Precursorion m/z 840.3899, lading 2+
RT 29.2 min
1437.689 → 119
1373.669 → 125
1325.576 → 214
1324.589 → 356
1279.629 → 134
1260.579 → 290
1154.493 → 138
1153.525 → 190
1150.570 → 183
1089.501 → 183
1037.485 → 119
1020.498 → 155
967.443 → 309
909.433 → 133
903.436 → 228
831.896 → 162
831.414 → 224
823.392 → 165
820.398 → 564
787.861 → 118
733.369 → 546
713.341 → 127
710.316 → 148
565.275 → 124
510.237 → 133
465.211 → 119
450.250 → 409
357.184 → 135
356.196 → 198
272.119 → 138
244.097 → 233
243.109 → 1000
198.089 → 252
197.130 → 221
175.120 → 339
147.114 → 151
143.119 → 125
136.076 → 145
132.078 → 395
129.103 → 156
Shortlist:
1) (+57.02)-GQLGNWM(+15.99)SPADFQR (70%)
Precursor neutral mass: 1678.765 Da
Fragment matches:
243.109,b2
820.398,y7
733.369,y6
450.250,y3
1324.589,y11
175.120,y1
967.443,y8
1260.579,y11-CH4SO
903.436,y8-CH4SO
356.196,b3
1153.525,y9
510.237,b5-NH3
713.341,b6
1373.669,y12-CH4SO
565.275,y4
1437.689,y12

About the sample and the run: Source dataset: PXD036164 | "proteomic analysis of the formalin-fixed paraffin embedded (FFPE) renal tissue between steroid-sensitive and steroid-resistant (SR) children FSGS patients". The sample comes from Homo sapiens. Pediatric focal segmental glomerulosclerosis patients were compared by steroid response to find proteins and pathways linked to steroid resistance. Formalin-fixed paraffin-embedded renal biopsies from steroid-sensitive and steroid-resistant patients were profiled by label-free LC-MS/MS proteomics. Recorded for this sample: material: kidney biopsy, formalin-fixed paraffin-embedded; clinical group: focal segmental glomerulosclerosis (children). Proteins were digested with trypsin. MS/MS on Q Exactive HF, fragmentation by HCD.